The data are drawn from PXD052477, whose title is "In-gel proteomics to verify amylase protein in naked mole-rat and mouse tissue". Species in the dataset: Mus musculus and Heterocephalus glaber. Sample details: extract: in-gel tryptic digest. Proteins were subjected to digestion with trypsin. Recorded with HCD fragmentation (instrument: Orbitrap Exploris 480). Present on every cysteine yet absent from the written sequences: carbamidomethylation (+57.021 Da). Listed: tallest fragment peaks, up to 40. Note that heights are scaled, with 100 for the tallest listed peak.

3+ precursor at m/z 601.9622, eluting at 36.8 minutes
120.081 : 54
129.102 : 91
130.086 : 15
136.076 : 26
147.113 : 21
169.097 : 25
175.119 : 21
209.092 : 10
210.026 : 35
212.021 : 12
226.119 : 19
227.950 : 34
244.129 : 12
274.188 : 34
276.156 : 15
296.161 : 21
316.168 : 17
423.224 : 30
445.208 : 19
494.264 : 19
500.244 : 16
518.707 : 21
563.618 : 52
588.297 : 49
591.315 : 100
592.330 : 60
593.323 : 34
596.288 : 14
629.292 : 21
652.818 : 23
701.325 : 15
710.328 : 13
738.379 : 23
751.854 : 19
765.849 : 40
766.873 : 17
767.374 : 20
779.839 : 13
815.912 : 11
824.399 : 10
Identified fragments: y1 175.12; y2 274.19; b4 500.24; y13^3 563.62; y9^2 588.30; precursor-17^3 596.29; b5 629.29; y10^2 652.82; b11^2 701.33; y11^2 710.33; b12^2 765.85; y12^2 766.87; y12^2 iso1 767.37
Best candidate: DRLDEVREQMEEVR
Reliability: 0.99
Mods: none
Calculated mass: 1802.8581 Da
Precursor mass error: +3.7 ppm
Bonds covered: 8 of 13
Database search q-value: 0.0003
Order not fixed by the main ion series: V6-E11